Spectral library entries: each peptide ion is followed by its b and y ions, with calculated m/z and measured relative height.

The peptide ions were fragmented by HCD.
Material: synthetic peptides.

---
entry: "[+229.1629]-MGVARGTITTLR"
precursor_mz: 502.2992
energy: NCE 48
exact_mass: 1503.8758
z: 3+
ms2:
  - [175.1190, 1.000, "y1"]
  - [288.2030, 0.110, "y2"]
  - [361.2107, 0.220, "b1"]
  - [372.7230, 0.060, "b5++"]
  - [389.2507, 0.110, "y3"]
  - [401.2338, 0.020, "b6++"]
  - [418.2321, 0.660, "b2"]
  - [451.7576, 0.200, "b7++"]
  - [490.2984, 0.320, "y4"]
  - [494.7986, 0.090, "y9++"]
  - [508.2997, 0.090, "b8++"]
  - [517.3006, 0.450, "b3"]
  - [544.3328, 0.010, "y10++"]
  - [558.8235, 0.050, "b9++"]
  - [572.8435, 0.030, "y11++"]
  - [588.3377, 0.180, "b4"]
  - [603.3824, 0.110, "y5"]
  - [609.3473, 0.020, "b10++"]
  - [704.4301, 0.040, "y6"]
  - [744.4388, 0.030, "b5"]
  - [761.4516, 0.160, "y7"]

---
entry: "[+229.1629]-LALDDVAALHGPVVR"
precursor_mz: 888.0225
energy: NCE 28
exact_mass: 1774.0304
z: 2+
ms2:
  - [175.1190, 0.360, "y1"]
  - [274.1874, 0.050, "y2"]
  - [343.2543, 0.750, "b1"]
  - [414.2914, 0.500, "b2"]
  - [470.3085, 0.120, "y4"]
  - [527.3300, 0.240, "y5"]
  - [527.3754, 0.200, "b3"]
  - [642.4024, 0.890, "b4"]
  - [653.3718, 0.080, "b11++"]
  - [664.3889, 0.400, "y6"]
  - [751.4324, 0.100, "b13++"]
  - [757.4293, 1.000, "b5"]
  - [777.4730, 0.190, "y7"]
  - [800.9666, 0.160, "b14++"]
  - [848.5101, 0.240, "y8"]
  - [856.4977, 0.310, "b6"]
  - [919.5472, 0.390, "y9"]
  - [927.5349, 0.250, "b7"]
  - [998.5720, 0.240, "b8"]
  - [1018.6156, 0.710, "y10"]
  - [1111.6560, 0.250, "b9"]
  - [1133.6426, 0.680, "y11"]
  - [1248.7150, 0.490, "b10"]
  - [1305.7365, 0.050, "b11"]
  - [1361.7535, 0.290, "y13"]
  - [1432.7906, 0.420, "y14"]
  - [1600.9260, 0.090, "b14"]

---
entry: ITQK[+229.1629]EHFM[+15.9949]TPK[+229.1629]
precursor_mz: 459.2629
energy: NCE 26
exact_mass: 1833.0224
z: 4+
ms2:
  - [215.1390, 0.110, "b2"]
  - [237.1679, 0.210, "y2++"]
  - [350.7314, 0.010, "b4++"]
  - [371.8800, 0.020, "b7+++"]
  - [376.2757, 0.200, "y1"]
  - [420.8918, 0.050, "b8+++"]
  - [434.7436, 0.010, "y5++"]
  - [454.5743, 0.030, "b9+++"]
  - [473.3285, 0.600, "y2"]
  - [483.7821, 0.030, "b6++"]
  - [497.9513, 0.110, "y8+++"]
  - [503.2731, 0.020, "y6++"]
  - [540.6375, 0.500, "y9+++"]
  - [557.3163, 0.080, "b7++"]
  - [567.7944, 0.040, "y7++"]
  - [574.3201, 1.000, "y10+++"]
  - [630.8340, 0.150, "b8++"]
  - [681.3579, 0.100, "b9++"]
  - [721.4116, 0.010, "y4"]
  - [868.4800, 0.010, "y5"]

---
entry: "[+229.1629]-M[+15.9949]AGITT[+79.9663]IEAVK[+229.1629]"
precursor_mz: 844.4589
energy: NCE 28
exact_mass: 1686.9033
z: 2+
ms2:
  - [376.2757, 1.000, "y1"]
  - [377.2056, 0.200, "b1"]
  - [448.2427, 0.170, "b2"]
  - [475.3441, 0.210, "y2"]
  - [505.2642, 0.130, "b3"]
  - [546.3813, 0.450, "y3"]
  - [618.3483, 0.170, "b4"]
  - [675.4238, 0.440, "y4"]
  - [719.3959, 0.120, "b5"]
  - [788.5079, 0.680, "y5"]
  - [1070.5696, 0.060, "y7"]
  - [1240.6752, 0.080, "y9"]
  - [1311.7123, 0.100, "y10"]
  - [1312.6421, 0.170, "b10"]

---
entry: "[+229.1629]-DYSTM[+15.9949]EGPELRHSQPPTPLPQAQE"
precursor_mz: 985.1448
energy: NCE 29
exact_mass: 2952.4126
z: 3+
ms2:
  - [148.0604, 0.020, "y1"]
  - [276.1190, 0.080, "y2"]
  - [345.1971, 0.190, "b1"]
  - [347.1561, 0.100, "y3"]
  - [475.2147, 0.040, "y4"]
  - [508.2605, 0.040, "b2"]
  - [572.2675, 1.000, "y5"]
  - [595.2925, 0.040, "b3"]
  - [685.3515, 0.030, "y6"]
  - [696.3402, 0.040, "b4"]
  - [762.8637, 0.080, "b11++"]
  - [782.4043, 0.120, "y7"]
  - [831.3932, 0.070, "b12++"]
  - [874.9092, 0.100, "b13++"]
  - [883.4520, 0.020, "y8"]
  - [938.9385, 0.850, "b14++"]
  - [972.4182, 0.090, "b6"]
  - [980.5048, 0.050, "y9"]
  - [987.4648, 0.110, "b15++"]
  - [1029.4397, 0.030, "b7"]
  - [1077.5575, 0.540, "y10"]
  - [1086.5151, 0.230, "b17++"]
  - [1135.0415, 0.050, "b18++"]
  - [1191.5835, 0.440, "b19++"]
  - [1255.5350, 0.040, "b9"]
  - [1304.1392, 0.030, "b21++"]
  - [1305.1187, 0.060, "y23++"]
  - [1339.6577, 0.030, "b22++"]

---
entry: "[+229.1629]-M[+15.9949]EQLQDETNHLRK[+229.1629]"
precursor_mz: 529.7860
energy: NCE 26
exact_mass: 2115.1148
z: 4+
ms2:
  - [377.2056, 0.030, "b1"]
  - [414.5648, 0.020, "y8+++"]
  - [448.7850, 0.020, "y5++"]
  - [457.2510, 0.050, "y9+++"]
  - [494.9457, 0.040, "y10+++"]
  - [499.3088, 0.100, "y6++"]
  - [506.2482, 0.100, "b2"]
  - [563.8301, 0.190, "y7++"]
  - [621.3436, 1.000, "y8++"]
  - [634.3068, 0.480, "b3"]
  - [685.3729, 0.760, "y9++"]
  - [741.9149, 0.180, "y10++"]
  - [747.3909, 0.180, "b4"]
  - [875.4494, 0.010, "b5"]

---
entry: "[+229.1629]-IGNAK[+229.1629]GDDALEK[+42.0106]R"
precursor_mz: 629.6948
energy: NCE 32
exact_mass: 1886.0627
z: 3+
ms2:
  - [175.1190, 0.380, "y1"]
  - [343.2543, 0.240, "b1"]
  - [345.2245, 1.000, "y2"]
  - [400.2757, 0.050, "b2"]
  - [471.8105, 0.110, "b5++"]
  - [474.2671, 0.020, "y3"]
  - [500.3212, 0.040, "b6++"]
  - [514.3187, 0.040, "b3"]
  - [557.8347, 0.600, "b7++"]
  - [585.3558, 0.020, "b4"]
  - [587.3511, 0.030, "y4"]
  - [615.3481, 0.870, "b8++"]
  - [650.8667, 0.170, "b9++"]
  - [651.8644, 0.050, "y9++"]
  - [658.3882, 0.330, "y5"]
  - [687.3829, 0.040, "y10++"]
  - [707.4088, 0.160, "b10++"]
  - [744.4044, 0.020, "y11++"]
  - [771.9301, 0.420, "b11++"]
  - [772.9152, 0.260, "y12++"]
  - [773.4152, 0.270, "y6"]
  - [856.9828, 0.130, "b12++"]
  - [888.4421, 0.010, "y7"]
  - [945.4636, 0.030, "y8"]

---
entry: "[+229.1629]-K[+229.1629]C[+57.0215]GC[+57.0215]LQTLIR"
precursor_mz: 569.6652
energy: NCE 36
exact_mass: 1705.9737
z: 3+
ms2:
  - [175.1190, 1.000, "y1"]
  - [288.2030, 0.105, "y2"]
  - [294.2177, 0.105, "b1++"]
  - [374.2330, 0.053, "b2++"]
  - [402.7437, 0.053, "b3++"]
  - [482.7591, 0.368, "b4++"]
  - [502.3347, 0.105, "y4"]
  - [539.3011, 0.316, "b5++"]
  - [603.3304, 0.579, "b6++"]
  - [630.3933, 0.105, "y5"]
  - [653.8542, 0.895, "b7++"]
  - [710.3962, 0.421, "b8++"]
  - [743.4774, 0.211, "y6"]
  - [766.9383, 0.211, "b9++"]
  - [960.5295, 0.105, "y8"]
  - [1120.5602, 0.211, "y9"]

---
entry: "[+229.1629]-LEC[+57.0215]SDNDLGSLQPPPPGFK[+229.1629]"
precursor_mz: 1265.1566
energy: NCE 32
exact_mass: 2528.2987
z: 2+
ms2:
  - [343.2543, 0.060, "b1"]
  - [376.2757, 0.150, "y1"]
  - [472.2969, 0.100, "b2"]
  - [523.3442, 0.050, "y2"]
  - [580.3656, 0.050, "y3"]
  - [632.3275, 0.040, "b3"]
  - [677.4184, 0.200, "y4"]
  - [719.3596, 0.040, "b4"]
  - [774.4711, 0.690, "y5"]
  - [834.3865, 0.170, "b5"]
  - [871.5239, 0.440, "y6"]
  - [948.4294, 0.040, "b6"]
  - [968.5767, 1.000, "y7"]
  - [1063.4563, 0.190, "b7"]
  - [1096.6353, 0.020, "y8"]
  - [1176.5404, 0.070, "b8"]
  - [1233.5619, 0.040, "b9"]
  - [1320.5939, 0.050, "b10"]
  - [1353.7728, 0.010, "y11"]
  - [1433.6780, 0.040, "b11"]
  - [1561.7366, 0.130, "b12"]

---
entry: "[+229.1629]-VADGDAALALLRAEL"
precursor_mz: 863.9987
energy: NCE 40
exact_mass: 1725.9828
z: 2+
ms2:
  - [132.1019, 0.030, "y1"]
  - [329.2386, 0.740, "b1"]
  - [400.2757, 0.260, "b2"]
  - [488.2827, 0.120, "y4"]
  - [515.3027, 0.700, "b3"]
  - [572.3242, 0.060, "b4"]
  - [601.3668, 0.100, "y5"]
  - [687.3511, 0.600, "b5"]
  - [698.4115, 0.080, "b12++"]
  - [714.4509, 0.060, "y6"]
  - [758.3882, 0.340, "b6"]
  - [785.4880, 0.100, "y7"]
  - [798.4514, 0.050, "b14++"]
  - [829.4253, 1.000, "b7"]
  - [898.5720, 0.070, "y8"]
  - [942.5094, 0.270, "b8"]
  - [969.6091, 0.080, "y9"]
  - [1013.5465, 0.350, "b9"]
  - [1040.6462, 0.710, "y10"]
  - [1126.6306, 0.100, "b10"]
  - [1155.6732, 0.040, "y11"]
  - [1212.6947, 0.500, "y12"]
  - [1327.7216, 0.100, "y13"]
  - [1398.7587, 0.220, "y14"]

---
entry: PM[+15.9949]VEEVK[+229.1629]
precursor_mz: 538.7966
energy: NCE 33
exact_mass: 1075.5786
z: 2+
ms2:
  - [245.0954, 1.000, "b2"]
  - [344.1638, 0.290, "b3"]
  - [376.2757, 0.640, "y1"]
  - [473.2065, 0.130, "b4"]
  - [475.3441, 0.420, "y2"]
  - [490.2702, 0.050, "y6++"]
  - [602.2490, 0.080, "b5"]
  - [604.3867, 0.490, "y3"]
  - [701.3174, 0.030, "b6"]
  - [733.4293, 0.840, "y4"]
  - [832.4977, 0.790, "y5"]

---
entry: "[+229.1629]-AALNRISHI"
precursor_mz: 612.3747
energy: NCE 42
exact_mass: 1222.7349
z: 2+
ms2:
  - [269.1608, 1.000, "y2"]
  - [301.2073, 0.575, "b1"]
  - [356.1928, 0.587, "y3"]
  - [372.2444, 0.737, "b2"]
  - [378.2399, 0.788, "b5++"]
  - [469.2769, 0.188, "y4"]
  - [478.2979, 0.325, "b7++"]
  - [485.3285, 0.837, "b3"]
  - [546.8274, 0.288, "b8++"]
  - [599.3714, 0.475, "b4"]
  - [625.3780, 0.312, "y5"]
  - [852.5050, 0.312, "y7"]
  - [923.5421, 0.500, "y8"]

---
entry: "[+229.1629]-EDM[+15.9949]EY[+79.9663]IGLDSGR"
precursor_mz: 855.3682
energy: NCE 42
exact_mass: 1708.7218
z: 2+
ms2:
  - [175.1190, 0.250, "y1"]
  - [232.1404, 0.100, "y2"]
  - [319.1725, 1.000, "y3"]
  - [359.2128, 0.200, "b1"]
  - [434.1994, 0.090, "y4"]
  - [474.2397, 0.490, "b2"]
  - [547.2834, 0.030, "y5"]
  - [604.3049, 0.100, "y6"]
  - [621.2751, 0.020, "b3"]
  - [717.3890, 0.040, "y7"]
  - [750.3177, 0.060, "b4"]
  - [960.4186, 0.030, "y8"]
  - [993.3474, 0.020, "b5"]
  - [1089.4612, 0.020, "y9"]

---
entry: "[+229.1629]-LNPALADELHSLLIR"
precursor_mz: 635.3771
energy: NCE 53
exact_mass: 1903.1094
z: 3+
ms2:
  - [175.1190, 0.260, "y1"]
  - [288.2030, 0.040, "y2"]
  - [343.2543, 0.340, "b1"]
  - [401.2871, 0.030, "y3"]
  - [457.2972, 1.000, "b2"]
  - [514.3712, 0.030, "y4"]
  - [554.3500, 0.070, "b3"]
  - [601.4032, 0.070, "y5"]
  - [625.3871, 0.150, "b4"]
  - [738.4621, 0.050, "y6"]
  - [924.5352, 0.020, "b7"]